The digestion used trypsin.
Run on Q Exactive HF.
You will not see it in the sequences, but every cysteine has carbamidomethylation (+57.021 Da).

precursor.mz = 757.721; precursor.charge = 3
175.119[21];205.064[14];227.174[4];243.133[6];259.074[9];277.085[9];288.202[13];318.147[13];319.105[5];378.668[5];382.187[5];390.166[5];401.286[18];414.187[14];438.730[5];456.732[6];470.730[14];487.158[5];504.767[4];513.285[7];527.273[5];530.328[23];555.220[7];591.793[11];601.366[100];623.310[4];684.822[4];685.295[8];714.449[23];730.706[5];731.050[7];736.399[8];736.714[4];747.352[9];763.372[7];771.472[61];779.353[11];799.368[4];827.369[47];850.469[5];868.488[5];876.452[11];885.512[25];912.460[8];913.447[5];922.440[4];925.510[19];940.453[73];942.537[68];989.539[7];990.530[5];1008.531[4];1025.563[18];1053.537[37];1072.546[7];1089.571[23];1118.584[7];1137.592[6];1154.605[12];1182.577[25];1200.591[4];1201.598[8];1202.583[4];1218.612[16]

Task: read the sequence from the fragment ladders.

Precursor record: m/z 757.721 | charge 3+ | neutral mass 2270.141 Da.

y series, C-terminal end first, starting from the mass of water plus a proton (19.018):
y1 175.119: +156.101 = R
y2 288.202: +113.083 = L/I
y3 401.286: +113.084 = L/I
y4 530.328: +129.042 = E
y5 601.366: +71.038 = A
y6 714.449: +113.083 = L/I
y7 771.472: +57.023 = G
y8 885.512: +114.040 = N
y9 942.537: +57.025 = G
y10 1089.571: +147.034 = M(+15.99)
y11 1218.612: +129.041 = E
From the last y ion to the intact peptide (MH+): 1052.54 = a gap of unknown composition

b ladder, read from the N-terminal end, beginning with a proton (1.007):
b2 205.064: +204.057 = perhaps G + M(+15.99) (order unknown)
b3 318.147: +113.083 = L/I
b? 685.295: +367.148 = a gap of unknown composition
b? 827.369: +142.074 = possibly A + A
b? 940.453: +113.084 = L/I
b? 1053.537: +113.084 = L/I
b? 1182.577: +129.040 = E

What the steps support is [204.057 Da]L[367.148 Da][142.074 Da]LLEM[Oxidation]GNGLAELLR; they leave the rest open. Mass does not tell L from I, so L stands for either.

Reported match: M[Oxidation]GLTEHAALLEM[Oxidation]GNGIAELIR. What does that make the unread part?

M[Oxidation]G weighs 204.057, for the gap of 204.057.
TEH weighs 367.149, for the gap of 367.148.
AA weighs 142.074, for the gap of 142.074.
Peptide mass: 2270.140 Da (calculated).

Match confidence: 99%
What each peak is:
175.119,y1
205.064,b2
227.174,int(LL)
243.133,int(LE)
259.074,int(EM[Oxidation]-18)
277.085,int(EM[Oxidation])
288.202,y2
318.147,b3
319.105,int(M[Oxidation]GN)
378.668,b7(2+)
390.166,int(LEM[Oxidation])
401.286,y3
414.187,b8(2+)
470.730,b9(2+)
527.273,b10(2+)
530.328,y4
591.793,b11(2+)
601.366,y5
684.822,b13-18(2+)
685.295,b6
714.449,y6
763.372,b8-64
771.472,y7
779.353,b15(2+)
827.369,b8
868.488,y8-17
876.452,b9-64
885.512,y8
912.460,a9
922.440,b9-18
925.510,y9-17
940.453,b9
942.537,y9
989.539,b10-64
1053.537,b10
1072.546,y10-17
1089.571,y10
1118.584,b11-64
1154.605,y11-64
1182.577,b11
1200.591,y11-18
1218.612,y11